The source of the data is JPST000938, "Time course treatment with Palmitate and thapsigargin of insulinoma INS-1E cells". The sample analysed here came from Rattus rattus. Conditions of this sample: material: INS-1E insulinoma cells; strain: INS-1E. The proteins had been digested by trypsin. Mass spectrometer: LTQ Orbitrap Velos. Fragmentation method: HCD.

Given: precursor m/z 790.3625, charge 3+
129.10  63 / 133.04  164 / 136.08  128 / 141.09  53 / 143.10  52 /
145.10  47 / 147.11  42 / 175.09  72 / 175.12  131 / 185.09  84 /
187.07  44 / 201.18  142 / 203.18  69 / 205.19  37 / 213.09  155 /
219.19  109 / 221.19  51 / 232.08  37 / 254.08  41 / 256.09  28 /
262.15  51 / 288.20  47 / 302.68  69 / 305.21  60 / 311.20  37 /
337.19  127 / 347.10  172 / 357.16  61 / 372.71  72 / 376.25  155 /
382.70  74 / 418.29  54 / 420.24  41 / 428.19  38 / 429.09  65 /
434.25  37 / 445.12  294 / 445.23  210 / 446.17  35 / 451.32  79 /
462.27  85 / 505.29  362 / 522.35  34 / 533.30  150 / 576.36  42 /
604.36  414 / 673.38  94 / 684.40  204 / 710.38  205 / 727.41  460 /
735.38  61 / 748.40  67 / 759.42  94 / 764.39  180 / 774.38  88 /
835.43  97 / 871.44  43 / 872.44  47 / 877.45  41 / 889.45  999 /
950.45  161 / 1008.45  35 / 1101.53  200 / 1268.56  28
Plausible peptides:
#1 (itraq8)-AEVC(cam)ADC(cam)SAPDPGW(ox)ASISR, toss-up
#2 (itraq8)-AEVC(cam)ADC(cam)SAPDP(ox)GWASISR, long shot
Peak labels for the first candidate: y1+ (175.12); y2+ (262.15); y4+ (462.27); y5+ (533.30); y6+ (735.38); y8+ (889.45); y8++ (445.23); y10+ (1101.53); b1+ (376.25); b2+ (505.29); b3+ (604.36); b4+ (764.39); b5+ (835.43); b6+ (950.45); b9+ (1268.56); y7-H2O+ (774.38); y8-H2O+ (871.44); y8-NH3+ (872.44); a3+ (576.36); int(PD-CO) (185.09); int(AD) (187.07); int(PD) (213.09); int(C(cam)A) (232.08); int(C(cam)AD) (347.10); int(PGW(ox)) (357.16); int(PGW(ox)A) (428.19); int(VC(cam)AD) (446.17); immonium C(cam) (133.04); intact tag (305.21)